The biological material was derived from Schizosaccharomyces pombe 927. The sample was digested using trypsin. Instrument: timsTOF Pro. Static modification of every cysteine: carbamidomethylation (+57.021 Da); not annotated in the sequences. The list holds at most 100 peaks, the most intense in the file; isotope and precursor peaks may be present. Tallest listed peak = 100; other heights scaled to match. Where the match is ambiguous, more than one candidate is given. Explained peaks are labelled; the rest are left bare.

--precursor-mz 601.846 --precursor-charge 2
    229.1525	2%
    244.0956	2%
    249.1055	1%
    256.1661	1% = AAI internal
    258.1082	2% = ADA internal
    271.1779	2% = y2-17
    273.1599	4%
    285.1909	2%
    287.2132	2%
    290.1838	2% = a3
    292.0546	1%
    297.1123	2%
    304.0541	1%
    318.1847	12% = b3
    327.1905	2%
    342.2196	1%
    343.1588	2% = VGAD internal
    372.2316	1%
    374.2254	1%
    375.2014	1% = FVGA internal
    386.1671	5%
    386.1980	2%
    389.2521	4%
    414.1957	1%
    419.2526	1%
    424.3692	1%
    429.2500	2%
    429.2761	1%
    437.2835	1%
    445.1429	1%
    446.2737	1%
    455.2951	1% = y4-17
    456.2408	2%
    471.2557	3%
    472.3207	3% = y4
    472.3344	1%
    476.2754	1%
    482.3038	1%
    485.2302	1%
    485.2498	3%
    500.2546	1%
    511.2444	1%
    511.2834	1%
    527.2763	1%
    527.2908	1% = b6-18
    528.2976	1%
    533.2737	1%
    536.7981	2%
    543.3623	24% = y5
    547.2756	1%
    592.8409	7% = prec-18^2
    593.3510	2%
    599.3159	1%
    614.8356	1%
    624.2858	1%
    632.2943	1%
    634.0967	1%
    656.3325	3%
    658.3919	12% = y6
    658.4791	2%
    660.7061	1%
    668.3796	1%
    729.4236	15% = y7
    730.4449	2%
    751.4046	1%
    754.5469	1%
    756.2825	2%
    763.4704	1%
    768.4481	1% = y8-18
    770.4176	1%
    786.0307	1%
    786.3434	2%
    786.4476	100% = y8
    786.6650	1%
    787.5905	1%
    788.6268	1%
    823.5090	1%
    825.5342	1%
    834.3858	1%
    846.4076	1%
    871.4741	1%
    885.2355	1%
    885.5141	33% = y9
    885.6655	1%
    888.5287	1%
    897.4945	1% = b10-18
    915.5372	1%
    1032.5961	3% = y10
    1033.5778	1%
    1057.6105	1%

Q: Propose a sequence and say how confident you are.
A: GLFVGADAAILR 0.99

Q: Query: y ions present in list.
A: y4, y5, y6, y7, y8, y9 and y10.

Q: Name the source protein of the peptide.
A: Mitochondrial oxaloacetate transport protein (oac1, Q9UTN1), residues 189 to 200.

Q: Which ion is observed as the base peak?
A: It is y8 at m/z 786.4476: the last 8 residues (GADAAILR), charge 1+.